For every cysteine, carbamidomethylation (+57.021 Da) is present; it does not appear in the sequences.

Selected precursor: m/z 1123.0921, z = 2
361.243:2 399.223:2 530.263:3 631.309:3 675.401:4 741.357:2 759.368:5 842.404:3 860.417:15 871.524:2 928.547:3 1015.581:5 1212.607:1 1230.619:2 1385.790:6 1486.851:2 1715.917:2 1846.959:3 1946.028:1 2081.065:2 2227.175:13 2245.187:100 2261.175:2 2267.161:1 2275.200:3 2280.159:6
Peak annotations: 361.243 y3, 675.401 y7, 871.524 y9, 928.547 y10, 1015.581 y11, 1715.917 y18, 1846.959 y19, 1946.028 y20, 399.223 b4, 530.263 b5, 631.309 b6, 759.368 b7, 860.417 b8, 1230.619 b12, 741.357 b7-H2O, 842.404 b8-H2O, 1212.607 b12-H2O, 2081.065 b22-H2O, 2245.187 precursor
Candidate: ADIVMTQTP(ox)ASVSGPVGGTVTIK
Confidence: low
Observed mass: 2244.170 Da

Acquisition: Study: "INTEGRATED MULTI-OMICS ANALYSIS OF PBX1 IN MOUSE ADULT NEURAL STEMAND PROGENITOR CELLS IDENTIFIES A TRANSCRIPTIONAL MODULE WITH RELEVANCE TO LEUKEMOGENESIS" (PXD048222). In terms of species, the sample is from Mus musculus. The protease here was trypsin. The spectra were recorded on timsTOF Pro 2. Peaks come from MaxQuant's processed lists, in which most multiply charged fragments are given as 1+.